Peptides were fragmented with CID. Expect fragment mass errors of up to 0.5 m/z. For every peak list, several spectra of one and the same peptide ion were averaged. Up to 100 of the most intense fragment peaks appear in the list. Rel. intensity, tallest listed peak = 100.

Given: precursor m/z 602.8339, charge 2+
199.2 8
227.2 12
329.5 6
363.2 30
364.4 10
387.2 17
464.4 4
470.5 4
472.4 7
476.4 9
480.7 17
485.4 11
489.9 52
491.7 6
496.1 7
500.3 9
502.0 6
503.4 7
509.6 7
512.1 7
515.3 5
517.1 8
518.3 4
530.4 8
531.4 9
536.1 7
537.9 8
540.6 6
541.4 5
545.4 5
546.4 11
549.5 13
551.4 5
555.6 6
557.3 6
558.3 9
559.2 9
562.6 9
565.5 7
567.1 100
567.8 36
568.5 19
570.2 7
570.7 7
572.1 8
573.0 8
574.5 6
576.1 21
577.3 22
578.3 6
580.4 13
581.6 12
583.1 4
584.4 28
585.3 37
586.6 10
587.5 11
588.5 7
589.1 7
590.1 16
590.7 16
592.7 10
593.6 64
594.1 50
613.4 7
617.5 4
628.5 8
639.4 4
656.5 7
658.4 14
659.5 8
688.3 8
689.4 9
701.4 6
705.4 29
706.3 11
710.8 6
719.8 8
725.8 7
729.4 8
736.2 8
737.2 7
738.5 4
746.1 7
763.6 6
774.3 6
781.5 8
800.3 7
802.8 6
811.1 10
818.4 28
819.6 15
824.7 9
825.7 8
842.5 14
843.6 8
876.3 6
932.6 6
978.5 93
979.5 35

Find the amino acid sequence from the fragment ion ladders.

In neutral form, the 2+ precursor at m/z 602.8339 has a mass of 1203.653 Da.

The y series is read from the C-terminus and starts from water plus a proton (19.018):
y? 363.2: +344.2 = a gap (residues unknown)
y? 476.4: +113.2 = L/I
y? 577.3: +100.9 = T
y? 705.4: +128.1 = K/Q
y? 818.4: +113.0 = L/I
y? 978.5: +160.1 = a gap consistent with C + G
Spacing between the final y ion and MH+: 226.2 = a gap consistent with E + P, or L/I + L/I

The b-ion series, read from the N-terminus, with a start of 1.007 (one proton):
b2 227.2: +226.2 = a gap consistent with E + P, or L/I + L/I
b? 387.2: +160.0 = a gap consistent with C + G
b? 500.3: +113.1 = L/I
b? 628.5: +128.2 = K/Q
b? 729.4: +100.9 = T
b? 842.5: +113.1 = L/I
MH+ - H2O - last b ion: 344.1 = a gap (residues unknown)

That gives <226.2><160.0>L(K/Q)TL<344.2>; these steps do not settle the rest. I and L are not distinguished.

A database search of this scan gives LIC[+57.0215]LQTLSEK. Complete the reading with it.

Gap 226.2 -> LI (226.168)
Gap 160.0 -> C[+57.0215] (160.031)
Gap 344.2 -> SEK (344.170)
Whole peptide: calculated 1203.653 Da, measured 1203.653.

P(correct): 99%
Assignments:
199.2 a2
227.2 b2
363.2 y3
364.4 y3 13C
387.2 b3
472.4 a4
476.4 y4
489.9 y8(2+)
500.3 b4
546.4 y9(2+)
577.3 y5
578.3 y5 13C
593.6 precursor-H2O(2+)
628.5 b5
701.4 a6
705.4 y6
706.3 y6 13C
729.4 b6
818.4 y7
819.6 y7 13C
842.5 b7
843.6 b7 13C
978.5 y8
979.5 y8 13C